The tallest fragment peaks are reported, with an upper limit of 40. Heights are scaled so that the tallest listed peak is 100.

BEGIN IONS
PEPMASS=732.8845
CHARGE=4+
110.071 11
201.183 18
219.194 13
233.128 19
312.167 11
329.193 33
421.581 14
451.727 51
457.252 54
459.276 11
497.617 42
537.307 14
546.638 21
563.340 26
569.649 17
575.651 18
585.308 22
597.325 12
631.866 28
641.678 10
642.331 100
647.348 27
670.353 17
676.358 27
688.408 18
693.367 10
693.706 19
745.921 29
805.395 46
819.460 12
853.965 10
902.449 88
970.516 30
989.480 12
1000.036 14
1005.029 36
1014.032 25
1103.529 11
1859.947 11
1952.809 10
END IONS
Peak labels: 110.071 is H immonium; 312.167 is y3-NH3+; 329.193 is y3+; 421.581 is b6+++; 451.727 is y9++; 457.252 is y5+; 459.276 is b7+++; 497.617 is b8+++; 546.638 is b9+++; 563.340 is b5++; 575.651 is b10+++; 585.308 is y6+; 631.866 is b6++; 642.331 is y7+; 647.348 is b12+++; 676.358 is b13+++; 688.408 is b7++; 693.367 is b4+; 745.921 is b8++; 805.395 is y8+; 819.460 is b9++; 853.965 is b10-H2O++; 902.449 is y9+; 970.516 is b12++; 989.480 is y10+; 1005.029 is b13-H2O++; 1014.032 is b13++; 1103.529 is y11+
Proposed peptide: [+304.2054]-TASEK[+304.2054]HIDFSTNSPYGQGAPGR [0.99]
Modifications: an iTRAQ 8-plex tag on the N-terminus and an iTRAQ 8-plex tag on K5; Intensity explained: 83%; Measured neutral mass: 2927.509 Da

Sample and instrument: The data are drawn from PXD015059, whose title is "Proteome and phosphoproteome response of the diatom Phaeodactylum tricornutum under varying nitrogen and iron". The sample was obtained from Phaeodactylum tricornutum. Conditions of this sample: material: cells; fraction: fraction 1. Tandem mass spectra were obtained on LTQ Orbitrap Velos.